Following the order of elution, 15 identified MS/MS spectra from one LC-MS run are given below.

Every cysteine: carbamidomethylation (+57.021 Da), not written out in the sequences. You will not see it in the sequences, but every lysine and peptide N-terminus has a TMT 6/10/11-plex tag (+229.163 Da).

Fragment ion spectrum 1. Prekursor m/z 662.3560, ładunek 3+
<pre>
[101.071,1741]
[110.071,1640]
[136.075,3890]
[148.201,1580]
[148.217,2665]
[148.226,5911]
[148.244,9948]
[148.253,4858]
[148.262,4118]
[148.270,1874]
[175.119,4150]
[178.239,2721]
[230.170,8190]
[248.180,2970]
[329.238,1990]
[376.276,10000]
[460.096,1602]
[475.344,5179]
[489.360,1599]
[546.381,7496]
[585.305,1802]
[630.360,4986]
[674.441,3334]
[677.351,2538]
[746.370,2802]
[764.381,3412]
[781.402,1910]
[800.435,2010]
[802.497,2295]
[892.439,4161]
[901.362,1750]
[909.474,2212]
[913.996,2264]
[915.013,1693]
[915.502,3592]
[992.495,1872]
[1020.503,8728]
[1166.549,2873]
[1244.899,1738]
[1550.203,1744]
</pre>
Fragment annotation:
376.28,y1
1020.50,b7
230.17,whole tag
546.38,y3
475.34,y2
892.44,b6
136.08,Y immonium
764.38,b5
674.44,y4
746.37,b5-H2O
677.35,b4
802.50,y5
329.24,b1
101.07,Q immonium
Likeliest peptide: VCTSSQQYQQAVK
Assignment confidence: 99%

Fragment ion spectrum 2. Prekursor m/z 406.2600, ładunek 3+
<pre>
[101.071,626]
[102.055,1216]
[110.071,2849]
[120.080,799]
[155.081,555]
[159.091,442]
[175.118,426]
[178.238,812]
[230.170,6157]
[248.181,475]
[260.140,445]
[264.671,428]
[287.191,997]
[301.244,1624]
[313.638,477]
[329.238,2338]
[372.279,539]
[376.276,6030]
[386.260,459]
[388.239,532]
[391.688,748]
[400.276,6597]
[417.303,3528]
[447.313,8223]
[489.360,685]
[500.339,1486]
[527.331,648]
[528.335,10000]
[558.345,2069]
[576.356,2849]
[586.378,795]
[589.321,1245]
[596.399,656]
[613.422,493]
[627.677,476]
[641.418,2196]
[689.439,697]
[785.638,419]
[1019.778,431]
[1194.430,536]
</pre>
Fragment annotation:
528.34,b3
447.31,y2
400.28,b2
230.17,whole tag
376.28,y1
576.36,y3
329.24,b1
641.42,b4
558.35,y3-H2O
301.24,a1
500.34,a3
102.06,E immonium
689.44,y4
101.07,Q immonium
372.28,a2
613.42,a4
Likeliest peptide: VAQLEAK
Assignment confidence: 99%

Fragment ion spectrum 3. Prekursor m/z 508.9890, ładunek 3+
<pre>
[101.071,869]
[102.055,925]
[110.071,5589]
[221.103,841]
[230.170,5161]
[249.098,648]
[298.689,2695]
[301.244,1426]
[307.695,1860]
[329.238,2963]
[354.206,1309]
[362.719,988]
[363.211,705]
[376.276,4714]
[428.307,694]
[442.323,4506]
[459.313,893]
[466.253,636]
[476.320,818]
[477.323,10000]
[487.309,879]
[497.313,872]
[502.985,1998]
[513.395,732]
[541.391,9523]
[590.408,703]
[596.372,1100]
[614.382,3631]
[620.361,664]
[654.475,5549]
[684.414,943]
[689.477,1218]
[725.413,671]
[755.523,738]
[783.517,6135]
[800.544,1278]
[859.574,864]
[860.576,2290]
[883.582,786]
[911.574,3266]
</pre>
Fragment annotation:
477.32,y2
541.39,b3
783.52,b5
110.07,H immonium
654.48,b4
230.17,whole tag
376.28,y1
442.32,b2
614.38,y3
911.57,b6
329.24,b1
298.69,y3-H2O 2+
502.99,prec-H2O 3+
307.70,y3 2+
301.24,a1
596.37,y3-H2O
362.72,y4-H2O 2+
102.06,E immonium
459.31,y2-H2O
101.07,Q immonium
883.58,a6
755.52,a5
513.40,a3
363.21,y4-NH3 2+
725.41,y4-NH3
Likeliest peptide: VLVLEQHTK
Assignment confidence: 99%

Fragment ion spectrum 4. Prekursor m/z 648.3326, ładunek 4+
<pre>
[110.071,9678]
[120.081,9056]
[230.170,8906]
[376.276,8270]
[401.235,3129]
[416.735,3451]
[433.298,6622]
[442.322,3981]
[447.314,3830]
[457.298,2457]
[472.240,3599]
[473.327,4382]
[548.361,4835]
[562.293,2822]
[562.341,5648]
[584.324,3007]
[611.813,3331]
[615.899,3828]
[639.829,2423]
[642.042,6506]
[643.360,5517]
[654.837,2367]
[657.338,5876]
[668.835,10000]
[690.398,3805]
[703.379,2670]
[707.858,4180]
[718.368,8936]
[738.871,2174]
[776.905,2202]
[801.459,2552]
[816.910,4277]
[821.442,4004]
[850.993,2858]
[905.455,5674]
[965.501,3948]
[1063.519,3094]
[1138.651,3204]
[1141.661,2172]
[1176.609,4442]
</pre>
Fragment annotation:
110.07,H immonium
120.08,F immonium
230.17,whole tag
376.28,y1
433.30,y2
657.34,b10 2+
905.46,b6
562.34,y3
643.36,b4
1176.61,b9
816.91,b13 2+
707.86,y10 2+
821.44,y5
690.40,y4
472.24,y10 3+
401.24,b2
1063.52,b8
738.87,b11 2+
Likeliest peptide: NGLEFDTGIHYVGHMQEGK
Assignment confidence: 99%

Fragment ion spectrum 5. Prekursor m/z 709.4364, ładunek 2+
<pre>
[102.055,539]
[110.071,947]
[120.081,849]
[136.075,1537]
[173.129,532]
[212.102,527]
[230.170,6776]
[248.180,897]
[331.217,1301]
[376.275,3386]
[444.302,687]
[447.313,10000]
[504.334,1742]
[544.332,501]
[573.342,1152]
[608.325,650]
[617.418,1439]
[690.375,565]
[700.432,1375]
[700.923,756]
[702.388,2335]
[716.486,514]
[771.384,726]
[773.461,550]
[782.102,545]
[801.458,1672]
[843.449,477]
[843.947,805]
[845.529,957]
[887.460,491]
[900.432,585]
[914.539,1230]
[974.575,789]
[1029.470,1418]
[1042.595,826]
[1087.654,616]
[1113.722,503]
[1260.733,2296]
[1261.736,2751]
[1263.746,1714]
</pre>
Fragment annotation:
230.17,whole tag
376.28,y1
702.39,b4
504.33,y2
801.46,b5
617.42,y3
700.43,prec-H2O 2+
331.22,b1
914.54,b6
573.34,b3
845.53,y5
1042.60,b7
974.58,y6
700.92,prec-NH3 2+
444.30,b2
1087.65,y7
773.46,a5
102.06,E immonium
716.49,y4
544.33,y7 2+
Likeliest peptide: TIEEVLQK
Assignment confidence: 99%

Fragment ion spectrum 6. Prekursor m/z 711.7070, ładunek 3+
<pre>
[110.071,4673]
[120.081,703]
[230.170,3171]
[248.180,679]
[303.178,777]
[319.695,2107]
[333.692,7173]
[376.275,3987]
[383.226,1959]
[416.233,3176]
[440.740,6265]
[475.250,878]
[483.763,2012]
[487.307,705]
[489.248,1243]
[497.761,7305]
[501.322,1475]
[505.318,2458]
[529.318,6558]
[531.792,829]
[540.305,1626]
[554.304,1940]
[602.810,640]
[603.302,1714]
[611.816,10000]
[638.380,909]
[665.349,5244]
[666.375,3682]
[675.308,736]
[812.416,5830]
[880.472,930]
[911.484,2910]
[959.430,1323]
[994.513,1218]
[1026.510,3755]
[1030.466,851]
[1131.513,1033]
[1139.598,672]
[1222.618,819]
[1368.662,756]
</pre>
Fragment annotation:
611.82,b9 2+
497.76,b7 2+
333.69,b4 2+
529.32,b3
440.74,b6 2+
812.42,y4
665.35,y3
110.07,H immonium
376.28,y1
1026.51,y6
666.38,b4
416.23,b2
230.17,whole tag
911.48,y5
505.32,y2
383.23,b5 2+
554.30,b8 2+
603.30,b9-NH3 2+
501.32,a3
489.25,b7-NH3 2+
994.51,b7
880.47,b6
638.38,a4
1222.62,b9
1368.66,y9
487.31,y2-H2O
120.08,F immonium
1139.60,y7
602.81,b9-H2O 2+
Likeliest peptide: GEIHVDNIDVFCEK
Assignment confidence: 99%

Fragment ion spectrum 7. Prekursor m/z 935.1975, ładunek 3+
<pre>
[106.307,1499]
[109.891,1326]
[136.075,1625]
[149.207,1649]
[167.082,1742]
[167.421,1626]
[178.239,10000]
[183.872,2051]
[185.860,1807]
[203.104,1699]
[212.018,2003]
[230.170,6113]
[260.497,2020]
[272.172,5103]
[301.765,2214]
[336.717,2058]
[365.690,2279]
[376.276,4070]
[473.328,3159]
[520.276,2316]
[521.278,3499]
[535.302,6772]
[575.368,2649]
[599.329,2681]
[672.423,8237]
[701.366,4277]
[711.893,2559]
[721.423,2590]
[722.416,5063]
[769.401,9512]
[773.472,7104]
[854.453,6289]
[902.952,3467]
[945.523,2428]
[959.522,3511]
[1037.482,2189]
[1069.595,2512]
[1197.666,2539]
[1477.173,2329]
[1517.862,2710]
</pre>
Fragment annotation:
769.40,b13 2+
672.42,y4
773.47,y5
535.30,b8 2+
854.45,b15 2+
230.17,whole tag
376.28,y1
959.52,b17 2+
599.33,b9 2+
575.37,y3
711.89,b12 2+
1069.60,b8
336.72,y4 2+
Likeliest peptide: NLRVNAGDQPGADLGPLITPQAK
Assignment confidence: 90%

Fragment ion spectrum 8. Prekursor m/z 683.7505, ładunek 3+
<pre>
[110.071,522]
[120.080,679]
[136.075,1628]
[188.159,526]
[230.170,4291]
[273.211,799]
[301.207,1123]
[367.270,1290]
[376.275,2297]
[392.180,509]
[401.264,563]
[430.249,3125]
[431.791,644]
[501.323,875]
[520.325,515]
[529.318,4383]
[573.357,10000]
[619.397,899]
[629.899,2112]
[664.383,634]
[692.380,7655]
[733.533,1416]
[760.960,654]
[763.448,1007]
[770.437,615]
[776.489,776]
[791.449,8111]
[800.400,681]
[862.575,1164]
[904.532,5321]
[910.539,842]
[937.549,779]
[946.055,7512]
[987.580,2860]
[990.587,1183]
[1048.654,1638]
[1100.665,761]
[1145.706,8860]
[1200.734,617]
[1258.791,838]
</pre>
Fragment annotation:
573.36,y5 2+
1145.71,y5
791.45,b5
692.38,b4
904.53,b6
529.32,b3
230.17,whole tag
430.25,b2
376.28,y1
629.90,y6 2+
1048.65,y4
136.08,Y immonium
733.53,y2
367.27,y2 2+
862.58,y3
301.21,b1
763.45,a5
501.32,a3
1258.79,y6
273.21,a1
760.96,y8 2+
431.79,y3 2+
664.38,a4
770.44,int(PWEK)
392.18,int(EVY)
Likeliest peptide: AEVYVIPWEKK
Assignment confidence: 99%

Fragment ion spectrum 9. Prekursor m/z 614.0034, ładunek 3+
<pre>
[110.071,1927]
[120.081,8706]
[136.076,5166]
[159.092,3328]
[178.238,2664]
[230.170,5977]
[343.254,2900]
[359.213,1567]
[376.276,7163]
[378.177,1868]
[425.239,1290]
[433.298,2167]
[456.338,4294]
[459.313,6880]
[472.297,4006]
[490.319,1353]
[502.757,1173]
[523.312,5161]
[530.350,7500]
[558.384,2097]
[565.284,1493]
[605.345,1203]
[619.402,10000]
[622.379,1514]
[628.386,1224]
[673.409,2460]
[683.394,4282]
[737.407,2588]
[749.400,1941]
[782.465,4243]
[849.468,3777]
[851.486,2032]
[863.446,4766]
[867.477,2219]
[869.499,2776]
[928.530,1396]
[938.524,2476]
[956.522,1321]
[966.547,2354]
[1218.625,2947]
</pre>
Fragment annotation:
619.40,b3
120.08,F immonium
376.28,y1
459.31,y2-CH4SO
230.17,whole tag
136.08,Y immonium
523.31,y2
456.34,b2
782.47,b4
1218.63,b8
343.25,b1
869.50,b5
737.41,y4
938.52,b6-H2O
673.41,y4-CH4SO
558.38,y3-CH4SO
851.49,b5-H2O
622.38,y3
928.53,a6
956.52,b6
Likeliest peptide: ILYYSSFDVM[Oxidation]K
Assignment confidence: 99%
Likely co-fragmented peptide: YGDLANWM[Oxidation]IPGK, 3+, precursor 613.67. Ions: y2 433.30, y3 530.35, b3 565.28, b5 749.40, b6 863.45

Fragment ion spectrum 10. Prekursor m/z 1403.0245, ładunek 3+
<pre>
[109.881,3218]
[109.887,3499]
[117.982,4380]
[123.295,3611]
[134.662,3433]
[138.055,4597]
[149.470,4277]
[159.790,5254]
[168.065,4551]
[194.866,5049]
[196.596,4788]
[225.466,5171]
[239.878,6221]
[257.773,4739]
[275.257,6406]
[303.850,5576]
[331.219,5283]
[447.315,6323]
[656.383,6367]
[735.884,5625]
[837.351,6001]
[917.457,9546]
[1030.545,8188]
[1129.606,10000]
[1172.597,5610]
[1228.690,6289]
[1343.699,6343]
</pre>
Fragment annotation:
1129.61,b8
917.46,b6
1030.55,b7
656.38,b4
1343.70,b10
447.32,y2
1228.69,b9
331.22,b1
Likeliest peptide: TPEVTCLVVDLGPDDSDVQITWFVDNTEM[Oxidation]HTAK
Assignment confidence: 90%

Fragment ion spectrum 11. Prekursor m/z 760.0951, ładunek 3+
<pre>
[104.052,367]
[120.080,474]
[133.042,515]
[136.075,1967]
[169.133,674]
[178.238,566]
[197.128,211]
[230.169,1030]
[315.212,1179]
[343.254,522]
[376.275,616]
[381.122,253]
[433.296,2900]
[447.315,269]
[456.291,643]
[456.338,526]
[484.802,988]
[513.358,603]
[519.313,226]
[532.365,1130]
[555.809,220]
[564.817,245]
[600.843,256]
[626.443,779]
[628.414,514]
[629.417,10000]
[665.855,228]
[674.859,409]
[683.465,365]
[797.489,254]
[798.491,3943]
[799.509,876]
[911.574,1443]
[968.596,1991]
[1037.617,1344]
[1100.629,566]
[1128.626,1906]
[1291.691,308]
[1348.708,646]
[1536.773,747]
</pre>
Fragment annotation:
629.42,y4
798.49,b6
433.30,y2
968.60,b8
136.08,Y immonium
1128.63,b9
911.57,b7
315.21,y4 2+
532.37,y3
230.17,whole tag
626.44,b4
1536.77,b13
169.13,int(PV-CO)
1348.71,b11
376.28,y1
513.36,b3
1100.63,a9
456.34,b2
343.25,b1
133.04,C(cam) immonium
104.05,M immonium
683.47,b5
1291.69,b10
381.12,int(GCY)
197.13,int(PV)
Likeliest peptide: ILGLGDLGCYGMGIPVGK
Assignment confidence: 99%

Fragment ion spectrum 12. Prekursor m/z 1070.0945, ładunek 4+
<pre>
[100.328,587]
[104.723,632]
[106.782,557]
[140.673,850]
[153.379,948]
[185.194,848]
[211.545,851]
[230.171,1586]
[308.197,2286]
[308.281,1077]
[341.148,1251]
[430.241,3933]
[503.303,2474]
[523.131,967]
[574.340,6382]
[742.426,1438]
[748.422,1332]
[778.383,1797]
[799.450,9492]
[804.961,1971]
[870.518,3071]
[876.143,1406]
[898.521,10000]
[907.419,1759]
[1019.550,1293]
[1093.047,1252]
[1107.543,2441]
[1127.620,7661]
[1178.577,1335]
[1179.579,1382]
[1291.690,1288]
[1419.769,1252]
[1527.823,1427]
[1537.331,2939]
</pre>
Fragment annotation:
898.52,b8
799.45,b7
574.34,b4
430.24,y4
870.52,a8
503.30,b3
1107.54,y10
308.20,int(PPL)
778.38,y7
907.42,y8
230.17,whole tag
742.43,b6
1527.82,b14-H2O
1179.58,y11 M+1
1178.58,y11
341.15,int(PQD)
Likeliest peptide: TTAAPAGVPPLPQDLEFTKLPNGLVIASLENYAPASR
Assignment confidence: 90%

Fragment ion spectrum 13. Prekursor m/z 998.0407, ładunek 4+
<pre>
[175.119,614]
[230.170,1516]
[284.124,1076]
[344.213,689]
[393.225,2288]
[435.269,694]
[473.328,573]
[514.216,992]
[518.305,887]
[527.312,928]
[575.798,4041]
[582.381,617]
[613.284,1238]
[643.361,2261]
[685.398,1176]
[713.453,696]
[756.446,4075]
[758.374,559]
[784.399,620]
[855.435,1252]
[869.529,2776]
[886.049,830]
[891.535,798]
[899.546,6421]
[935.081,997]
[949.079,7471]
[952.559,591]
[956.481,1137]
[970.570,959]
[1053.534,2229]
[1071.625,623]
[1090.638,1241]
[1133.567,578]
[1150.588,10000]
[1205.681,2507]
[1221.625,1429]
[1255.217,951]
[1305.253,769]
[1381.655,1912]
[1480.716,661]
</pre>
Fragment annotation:
1150.59,y10
949.08,b14 2+
899.55,b13 2+
756.45,b5
575.80,y10 2+
869.53,b6
1205.68,b19 2+
393.23,y3
643.36,b4
1053.53,y9
1381.66,y12
230.17,whole tag
1221.63,y11
855.44,y7
1090.64,b17 2+
613.28,int(PADTEV)
956.48,y8
284.12,int(PAD)
514.22,int(PADTE)
970.57,b7
1255.22,b20 2+
344.21,b1
1480.72,y13
1071.63,b8
784.40,y6
175.12,y1
952.56,b7-H2O
1133.57,y10-NH3
Likeliest peptide: NLGELITTLNAAKVPADTEVVCAPPTAYIDFAR
Assignment confidence: 99%

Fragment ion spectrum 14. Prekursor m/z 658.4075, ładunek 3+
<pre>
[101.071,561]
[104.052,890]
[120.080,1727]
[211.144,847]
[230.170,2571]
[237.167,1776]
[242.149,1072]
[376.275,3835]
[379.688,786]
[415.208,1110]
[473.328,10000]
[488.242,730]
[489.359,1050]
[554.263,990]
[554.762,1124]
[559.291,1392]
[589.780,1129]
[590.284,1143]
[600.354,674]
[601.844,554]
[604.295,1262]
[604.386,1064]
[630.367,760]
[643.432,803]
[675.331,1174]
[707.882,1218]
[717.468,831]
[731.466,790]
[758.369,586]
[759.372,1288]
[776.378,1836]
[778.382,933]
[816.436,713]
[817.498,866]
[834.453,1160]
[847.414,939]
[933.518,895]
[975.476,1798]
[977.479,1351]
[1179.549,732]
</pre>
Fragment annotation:
376.28,y1
230.17,whole tag
120.08,F immonium
834.45,b6
604.39,y3
489.36,y2
933.52,b7
717.47,y4
816.44,b6-H2O
600.35,b4
Likeliest peptide: LAADFSVPLIIDIK
Assignment confidence: 99%

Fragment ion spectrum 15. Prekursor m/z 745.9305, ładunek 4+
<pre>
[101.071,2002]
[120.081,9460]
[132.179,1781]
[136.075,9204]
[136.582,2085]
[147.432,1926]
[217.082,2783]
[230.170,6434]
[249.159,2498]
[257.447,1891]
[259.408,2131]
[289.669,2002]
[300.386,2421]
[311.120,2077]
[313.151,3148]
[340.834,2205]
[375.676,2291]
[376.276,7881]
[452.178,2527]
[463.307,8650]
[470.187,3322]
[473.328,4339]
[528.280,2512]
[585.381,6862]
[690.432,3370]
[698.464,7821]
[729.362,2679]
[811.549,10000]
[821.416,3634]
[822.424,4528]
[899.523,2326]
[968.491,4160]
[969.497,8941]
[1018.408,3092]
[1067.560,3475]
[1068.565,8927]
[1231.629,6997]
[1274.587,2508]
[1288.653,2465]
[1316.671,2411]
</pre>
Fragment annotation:
811.55,b5
136.08,Y immonium
463.31,y2
376.28,y1
698.46,b4
585.38,b3
230.17,whole tag
690.43,y4
313.15,int(PSQ)
101.07,Q immonium
Likeliest peptide: LLEIIPSQYSSLTTIATVMNLSK
Assignment confidence: 90%

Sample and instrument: The sample comes from Felis catus. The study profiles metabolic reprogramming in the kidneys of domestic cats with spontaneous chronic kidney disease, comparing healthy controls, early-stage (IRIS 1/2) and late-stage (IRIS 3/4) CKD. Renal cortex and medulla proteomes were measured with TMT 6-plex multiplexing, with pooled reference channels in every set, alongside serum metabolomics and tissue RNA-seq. Sample conditions: material: kidney medulla. Protein cleavage by trypsin. The instrument in this experiment was Orbitrap Fusion Lumos.